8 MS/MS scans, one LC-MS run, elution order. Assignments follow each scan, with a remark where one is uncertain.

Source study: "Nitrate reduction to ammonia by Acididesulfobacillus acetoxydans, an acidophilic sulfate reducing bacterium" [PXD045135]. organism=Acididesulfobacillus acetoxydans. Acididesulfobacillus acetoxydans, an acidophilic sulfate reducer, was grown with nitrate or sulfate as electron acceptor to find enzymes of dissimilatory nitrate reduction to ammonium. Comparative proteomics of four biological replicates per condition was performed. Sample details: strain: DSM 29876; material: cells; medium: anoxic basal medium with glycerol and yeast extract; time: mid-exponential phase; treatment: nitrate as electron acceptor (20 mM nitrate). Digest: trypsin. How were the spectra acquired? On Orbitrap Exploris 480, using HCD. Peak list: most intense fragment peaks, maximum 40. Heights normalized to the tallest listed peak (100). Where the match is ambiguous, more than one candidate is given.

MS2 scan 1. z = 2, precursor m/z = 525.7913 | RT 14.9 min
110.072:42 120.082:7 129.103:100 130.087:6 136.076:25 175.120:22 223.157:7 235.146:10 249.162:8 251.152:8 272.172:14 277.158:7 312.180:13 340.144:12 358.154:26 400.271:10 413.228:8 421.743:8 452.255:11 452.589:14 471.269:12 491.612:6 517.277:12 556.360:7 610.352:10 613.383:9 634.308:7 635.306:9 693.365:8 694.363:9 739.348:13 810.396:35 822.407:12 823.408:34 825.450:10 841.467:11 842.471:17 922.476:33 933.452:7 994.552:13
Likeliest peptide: no peptide assigned

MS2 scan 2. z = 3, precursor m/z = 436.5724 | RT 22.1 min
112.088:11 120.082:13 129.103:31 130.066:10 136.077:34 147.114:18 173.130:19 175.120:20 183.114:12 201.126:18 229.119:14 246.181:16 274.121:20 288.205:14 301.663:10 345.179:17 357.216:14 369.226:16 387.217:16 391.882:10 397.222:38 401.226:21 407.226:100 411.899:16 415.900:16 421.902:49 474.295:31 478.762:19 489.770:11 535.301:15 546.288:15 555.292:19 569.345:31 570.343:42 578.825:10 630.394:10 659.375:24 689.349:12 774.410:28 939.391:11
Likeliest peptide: none found

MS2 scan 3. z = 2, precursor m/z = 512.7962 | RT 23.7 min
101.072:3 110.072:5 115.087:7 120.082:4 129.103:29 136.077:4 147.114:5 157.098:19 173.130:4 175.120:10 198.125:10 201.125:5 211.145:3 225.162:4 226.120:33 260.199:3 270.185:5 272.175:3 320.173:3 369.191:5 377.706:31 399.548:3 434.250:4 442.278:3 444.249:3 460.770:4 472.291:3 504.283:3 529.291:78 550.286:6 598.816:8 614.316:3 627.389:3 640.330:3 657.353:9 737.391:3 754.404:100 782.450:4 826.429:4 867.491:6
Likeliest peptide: unknown

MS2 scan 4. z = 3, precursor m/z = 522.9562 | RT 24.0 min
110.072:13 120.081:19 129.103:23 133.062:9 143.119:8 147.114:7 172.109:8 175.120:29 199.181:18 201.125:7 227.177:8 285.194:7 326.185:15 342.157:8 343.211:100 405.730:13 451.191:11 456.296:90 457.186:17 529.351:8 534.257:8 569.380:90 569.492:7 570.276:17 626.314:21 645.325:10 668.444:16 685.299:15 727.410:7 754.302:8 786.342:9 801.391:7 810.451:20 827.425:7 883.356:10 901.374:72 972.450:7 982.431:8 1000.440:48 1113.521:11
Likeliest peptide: unassigned
Seems to contain ions of: FGHDIDTDVIIPAR/3 at m/z 523.61, with y1 175.120, b3 342.157, y3 343.211, y4 456.296, b4 457.186, y5 569.380, y6 668.444, b7 786.342, b8 901.374, b9 1000.440, b10 1113.521

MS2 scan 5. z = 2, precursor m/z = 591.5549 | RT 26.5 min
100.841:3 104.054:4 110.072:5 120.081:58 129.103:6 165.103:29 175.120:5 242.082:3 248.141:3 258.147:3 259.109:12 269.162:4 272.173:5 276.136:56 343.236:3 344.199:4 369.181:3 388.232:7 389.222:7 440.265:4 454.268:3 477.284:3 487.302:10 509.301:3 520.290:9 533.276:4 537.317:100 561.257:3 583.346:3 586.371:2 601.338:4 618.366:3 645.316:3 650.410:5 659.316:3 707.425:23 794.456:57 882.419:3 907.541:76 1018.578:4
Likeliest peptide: no reliable match
Seems to contain ions of: FQLSGIPPAPR/2 at m/z 591.84, with y1 175.120, y2 272.173, b2 276.136, y4 440.265, b5 533.276, y5 537.317, y7 707.425, y8 794.456, y9 907.541

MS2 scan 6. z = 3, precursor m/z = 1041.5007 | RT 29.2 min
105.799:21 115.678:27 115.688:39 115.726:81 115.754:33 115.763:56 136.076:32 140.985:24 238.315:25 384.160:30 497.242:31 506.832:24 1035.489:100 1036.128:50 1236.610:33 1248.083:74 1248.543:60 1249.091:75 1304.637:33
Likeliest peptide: not identified

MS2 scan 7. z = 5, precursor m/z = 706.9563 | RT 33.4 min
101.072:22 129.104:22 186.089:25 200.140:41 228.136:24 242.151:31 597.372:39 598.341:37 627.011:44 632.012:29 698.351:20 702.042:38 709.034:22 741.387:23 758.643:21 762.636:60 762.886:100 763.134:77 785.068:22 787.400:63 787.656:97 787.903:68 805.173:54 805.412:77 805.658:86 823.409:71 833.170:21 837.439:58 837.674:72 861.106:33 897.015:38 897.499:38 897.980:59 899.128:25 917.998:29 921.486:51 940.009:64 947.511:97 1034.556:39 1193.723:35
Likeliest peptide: no confident match

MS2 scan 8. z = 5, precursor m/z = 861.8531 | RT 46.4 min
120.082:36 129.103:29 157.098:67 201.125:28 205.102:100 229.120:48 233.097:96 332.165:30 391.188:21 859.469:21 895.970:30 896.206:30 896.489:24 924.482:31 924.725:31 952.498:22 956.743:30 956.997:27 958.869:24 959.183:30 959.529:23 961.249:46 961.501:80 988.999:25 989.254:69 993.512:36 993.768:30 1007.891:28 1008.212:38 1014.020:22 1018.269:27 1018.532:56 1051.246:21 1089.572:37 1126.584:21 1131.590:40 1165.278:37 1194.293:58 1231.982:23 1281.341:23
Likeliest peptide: no peptide assigned